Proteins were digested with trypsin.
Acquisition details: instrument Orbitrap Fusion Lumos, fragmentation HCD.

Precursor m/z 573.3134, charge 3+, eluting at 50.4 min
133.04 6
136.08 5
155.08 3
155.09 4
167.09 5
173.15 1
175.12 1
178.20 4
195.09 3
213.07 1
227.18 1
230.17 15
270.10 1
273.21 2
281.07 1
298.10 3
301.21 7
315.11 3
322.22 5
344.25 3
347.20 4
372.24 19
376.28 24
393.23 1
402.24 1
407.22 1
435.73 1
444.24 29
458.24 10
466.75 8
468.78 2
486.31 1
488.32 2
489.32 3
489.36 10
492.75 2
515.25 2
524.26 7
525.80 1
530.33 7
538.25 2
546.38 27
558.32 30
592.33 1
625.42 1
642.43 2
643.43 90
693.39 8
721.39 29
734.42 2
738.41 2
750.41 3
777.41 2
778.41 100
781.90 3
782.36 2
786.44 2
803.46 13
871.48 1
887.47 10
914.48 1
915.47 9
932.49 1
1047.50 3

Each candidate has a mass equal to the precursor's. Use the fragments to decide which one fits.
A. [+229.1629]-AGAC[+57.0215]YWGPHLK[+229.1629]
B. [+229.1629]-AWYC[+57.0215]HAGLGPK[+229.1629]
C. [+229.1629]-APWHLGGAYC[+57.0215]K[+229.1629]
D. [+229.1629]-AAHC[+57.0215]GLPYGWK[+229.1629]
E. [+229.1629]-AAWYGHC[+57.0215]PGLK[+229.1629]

E, namely [+229.1629]-AAWYGHC[+57.0215]PGLK[+229.1629]. b and y ions matched: 3 for A, 5 for B, 3 for C, 3 for D and 15 for E.

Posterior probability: 0.99
Ion assignments:
133.04: imm(C(cam))
136.08: imm(Y)
155.08: int. PG
167.09: int. GH-CO
195.09: int. GH
230.17: whole tag
270.10: int. HC[+57.0215]-CO
273.21: a1+
298.10: int. HC[+57.0215]
301.21: b1+
315.11: int. C[+57.0215]PG
322.22: y4++
344.25: a2+
372.24: b2+
376.28: y1+
402.24: y5++
458.24: b6++
489.36: y2+
530.33: a3+
538.25: b7++
546.38: y3+
558.32: b3+
625.42: y4-H2O+
643.43: y4+
693.39: a4+
721.39: b4+
750.41: a5+
778.41: b5+
786.44: y5-NH3+
803.46: y5+
887.47: a6+
915.47: b6+